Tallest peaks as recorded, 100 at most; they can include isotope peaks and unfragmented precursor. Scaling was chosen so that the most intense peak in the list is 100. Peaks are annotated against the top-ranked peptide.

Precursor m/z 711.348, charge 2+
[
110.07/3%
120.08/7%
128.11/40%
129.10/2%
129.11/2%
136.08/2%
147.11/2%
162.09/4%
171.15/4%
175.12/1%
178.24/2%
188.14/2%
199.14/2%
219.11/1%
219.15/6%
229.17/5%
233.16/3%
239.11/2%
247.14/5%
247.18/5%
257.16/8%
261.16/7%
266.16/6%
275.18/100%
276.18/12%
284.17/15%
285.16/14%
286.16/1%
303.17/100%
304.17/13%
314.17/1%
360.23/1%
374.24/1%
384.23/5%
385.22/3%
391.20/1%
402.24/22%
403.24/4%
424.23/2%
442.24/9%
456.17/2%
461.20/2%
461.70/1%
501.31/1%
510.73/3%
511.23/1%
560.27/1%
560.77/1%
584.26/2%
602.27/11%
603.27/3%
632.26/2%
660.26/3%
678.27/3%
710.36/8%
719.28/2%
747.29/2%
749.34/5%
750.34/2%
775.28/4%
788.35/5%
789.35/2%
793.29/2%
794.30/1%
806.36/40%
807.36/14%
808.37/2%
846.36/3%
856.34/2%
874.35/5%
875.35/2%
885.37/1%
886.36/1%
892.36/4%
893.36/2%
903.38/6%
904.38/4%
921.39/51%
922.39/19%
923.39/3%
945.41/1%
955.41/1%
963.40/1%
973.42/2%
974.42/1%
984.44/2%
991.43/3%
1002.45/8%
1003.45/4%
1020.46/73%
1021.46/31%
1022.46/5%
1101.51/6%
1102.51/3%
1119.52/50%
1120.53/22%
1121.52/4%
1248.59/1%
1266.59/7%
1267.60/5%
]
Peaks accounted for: 147.11 = y1 +K, 284.17 = y2 +H, 385.22 = y3 +T, 442.24 = y4 +G, 602.27 = y5 +C[Carbamidomethyl], 749.34 = y6 +F, 806.36 = y7 +G, 921.39 = y8 +D, 461.20 = y8^2, 1020.46 = y9 +V, 510.73 = y9^2, 1119.52 = y10 +V, 560.27 = y10^2, 1266.59 = y11 +F, 303.17 = b2 +[Acetyl]-LF, 402.24 = b3 +V, 501.31 = b4 +V, 129.10 = y1-18, 266.16 = y2-18, 424.23 = y4-18, 584.26 = y5-18, 788.35 = y7-18, 903.38 = y8-18, 1002.45 = y9-18, 1101.51 = y10-18, 1248.59 = y11-18, 285.16 = b2-18, 384.23 = b3-18, 128.11 = a1, 275.18 = a2, 374.24 = a3, 171.15 = internal-VV-28, 199.14 = internal-VV, 219.15 = internal-FV-28, 239.11 = internal-TH, 247.14 = internal-FV, 314.17 = internal-VVD, 456.17 = internal-C[Carbamidomethyl]GTH, 110.07 = H immonium, 120.08 = F immonium, 129.11 = a1 13C, 276.18 = a2 13C, 286.16 = b2-18 13C, 304.17 = b2 13C, 403.24 = b3 13C, 461.70 = y8^2 13C, 511.23 = y9^2 13C, 560.77 = y10^2 13C, 603.27 = y5 13C, 750.34 = y6 13C, 789.35 = y7-18 13C, 807.36 = y7 13C, 808.37 = y7 13C2, 904.38 = y8-18 13C, 922.39 = y8 13C, 923.39 = y8 13C2, 1003.45 = y9-18 13C, 1021.46 = y9 13C, 1022.46 = y9 13C2, 1102.51 = y10-18 13C, 1120.53 = y10 13C, 1121.52 = y10 13C2, 1267.60 = y11 13C
Best candidate: [Acetyl]-LFVVDGFC[Carbamidomethyl]GTHK
Certainty: more likely than not

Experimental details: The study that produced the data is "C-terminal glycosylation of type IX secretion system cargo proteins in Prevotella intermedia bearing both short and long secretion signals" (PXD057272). The sample originates from Prevotella intermedia ATCC 25611 = DSM 20706. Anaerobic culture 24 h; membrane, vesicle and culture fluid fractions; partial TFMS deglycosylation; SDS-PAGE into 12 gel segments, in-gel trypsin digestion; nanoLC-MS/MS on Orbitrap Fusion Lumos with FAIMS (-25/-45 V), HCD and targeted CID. The sample: strain: ATCC 25611; medium: brain-heart infusion and tryptic soy broth with hemin, vitamin K and cysteine; time: 24 h growth. Digested with trypsin. Mass spectrometer used: Orbitrap Fusion Lumos.